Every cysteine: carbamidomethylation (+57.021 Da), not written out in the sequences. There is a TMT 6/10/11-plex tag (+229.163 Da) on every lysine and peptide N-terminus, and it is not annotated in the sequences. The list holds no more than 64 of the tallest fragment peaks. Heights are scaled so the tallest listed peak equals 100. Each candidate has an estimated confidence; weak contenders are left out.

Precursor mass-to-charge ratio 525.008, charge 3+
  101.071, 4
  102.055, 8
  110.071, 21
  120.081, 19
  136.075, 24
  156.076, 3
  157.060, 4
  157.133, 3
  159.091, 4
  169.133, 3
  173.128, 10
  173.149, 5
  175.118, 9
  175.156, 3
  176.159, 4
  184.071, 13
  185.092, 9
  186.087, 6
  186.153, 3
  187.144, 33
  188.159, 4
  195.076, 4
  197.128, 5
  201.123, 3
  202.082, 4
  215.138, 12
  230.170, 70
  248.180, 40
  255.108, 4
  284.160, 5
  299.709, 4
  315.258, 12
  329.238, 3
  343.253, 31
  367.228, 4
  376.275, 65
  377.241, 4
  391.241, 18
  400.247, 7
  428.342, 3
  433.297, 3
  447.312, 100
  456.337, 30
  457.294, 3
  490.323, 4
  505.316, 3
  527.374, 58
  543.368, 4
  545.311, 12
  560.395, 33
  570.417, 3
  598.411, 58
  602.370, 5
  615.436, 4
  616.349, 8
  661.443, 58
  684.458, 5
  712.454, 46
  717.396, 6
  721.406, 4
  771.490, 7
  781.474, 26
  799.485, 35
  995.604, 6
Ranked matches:
1. IIAANSITLAK [confident]
Chemical formula: C66[13C]8H131N15[15N]2O19; Monoisotopic mass: 1572.0016 Da; Intensity explained: 73%; Bond coverage: 10 of 10; Neutral mass: 1572.002 Da; Order not shown by the fragments: none
Fragment annotation:
int. SI-CO 173.13
int. NS-H2O 184.07
int. AN 186.09
int. IT-CO 187.14
int. IT-H2O 197.13
int. SI 201.12
int. NS 202.08
int. IT 215.14
tag ion 230.17
a1 315.26
b1 343.25
y1 376.28
a2 428.34
y2 447.31
b2 456.34
b3 527.37
y3-NH3 543.37
y3 560.40
a4 570.42
b4 598.41
y4 661.44
a5 684.46
b5 712.45
a6 771.49
b6-H2O 781.47
b6 799.49
b8-H2O 995.60

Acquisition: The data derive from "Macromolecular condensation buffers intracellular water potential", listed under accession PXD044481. In terms of species, the sample is from Mus musculus. Sample details: material: primary lung fibroblasts; tmt channels: control, hypoosmotic, hyperosmotic, low temperature, high temperature (duplicates) mixed in one run. enzyme=trypsin. Note that the data were acquired on Q Exactive with HCD fragmentation.